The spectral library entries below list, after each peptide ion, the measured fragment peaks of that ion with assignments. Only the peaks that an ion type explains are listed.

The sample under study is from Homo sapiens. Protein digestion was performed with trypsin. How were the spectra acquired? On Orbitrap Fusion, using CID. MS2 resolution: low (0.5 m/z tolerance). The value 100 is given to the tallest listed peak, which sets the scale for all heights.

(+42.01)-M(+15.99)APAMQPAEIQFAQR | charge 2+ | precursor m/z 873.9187
1059.6, 100 [y9]; 1060.6, 49 [y9+i];
649.4, 32 [y5]; 744.1, 30 [y13^2];
429.3, 28 [b4]; 779.5, 24 [y14^2];
1187.7, 18 [y10]; 688.5, 17 [b6];
762.6, 17 [y6]; 670.4, 11 [b6-18];
430.1, 10 [b4+i]; 374.3, 8 [y3];
1318.8, 7 [y11]
Certainty: secure

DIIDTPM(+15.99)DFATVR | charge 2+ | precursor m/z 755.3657
952.5, 100 [y8]; 1168.6, 63 [y10];
953.5, 62 [y8+i]; 1169.5, 57 [y10+i];
229.1, 37 [b2]; 477.0, 34 [y8^2];
1053.5, 31 [y9]; 201.1, 27 [a2];
558.3, 25 [b5]; 1054.5, 24 [y9+i];
527.6, 24 [y9^2]; 641.5, 18 [y11^2];
342.3, 14 [b3]; 457.4, 13 [b4];
1281.8, 12 [y11]; 708.4, 9 [y6];
446.3, 9 [y4]; 593.4, 6 [y5];
375.3, 6 [y3]; 855.5, 6 [y7]
Certainty: secure

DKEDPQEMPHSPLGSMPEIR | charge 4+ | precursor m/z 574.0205
514.3, 100 [y4]; 816.2, 69 [b15-18^2];
825.1, 58 [b15^2]; 257.8, 38 [y4^2];
515.3, 33 [y4+i]; 781.6, 31 [b14^2];
488.2, 11 [b4]; 881.6, 11 [b16-18^2];
890.5, 11 [b16^2]; 288.2, 9 [y2];
753.1, 9 [b13^2]; 417.3, 8 [y3];
789.4, 8 [y7]; 647.8, 7 [b11^2];
1294.6, 6 [b11]; 645.4, 5 [y5];
842.3, 4 [b7]; 790.5, 4 [y7+i]
Certainty: secure

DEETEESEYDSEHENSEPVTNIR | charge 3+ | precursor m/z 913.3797
1003.7, 100 [y17^2]; 1132.8, 73 [y19^2];
1183.2, 73 [y20^2]; 1069.2, 62 [b18^2];
1068.2, 58 [y18^2]; 895.7, 54 [y15^2];
907.7, 43 [precursor-18^3]; 960.2, 37 [y16^2];
245.0, 31 [b2]; 699.4, 31 [y6];
756.7, 18 [y13^2]; 733.1, 17 [b6];
374.2, 15 [b3]; 217.2, 14 [a2];
604.2, 13 [b5]; 586.2, 13 [b5-18];
475.2, 12 [b4]; 915.6, 11 [y8];
457.1, 9 [b4-18]; 734.3, 8 [b6+i];
715.4, 8 [b6-18]; 828.3, 7 [y7];
350.2, 7 [y6^2]; 1158.5, 6 [y10];
712.9, 6 [y12^2]; 802.3, 6 [b7-18]
Certainty: secure

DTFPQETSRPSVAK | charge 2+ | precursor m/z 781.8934
600.5, 100 [y11^2]; 1199.9, 30 [y11];
674.1, 21 [y12^2]; 724.4, 20 [y13^2];
120.2, 8 [immonium F]; 845.5, 6 [y8];
346.1, 5 [b3-18]; 1062.5, 4 [b9];
1346.8, 3 [y12]; 443.2, 3 [b4-18];
1102.6, 3 [y10]; 974.6, 3 [y9]
Certainty: secure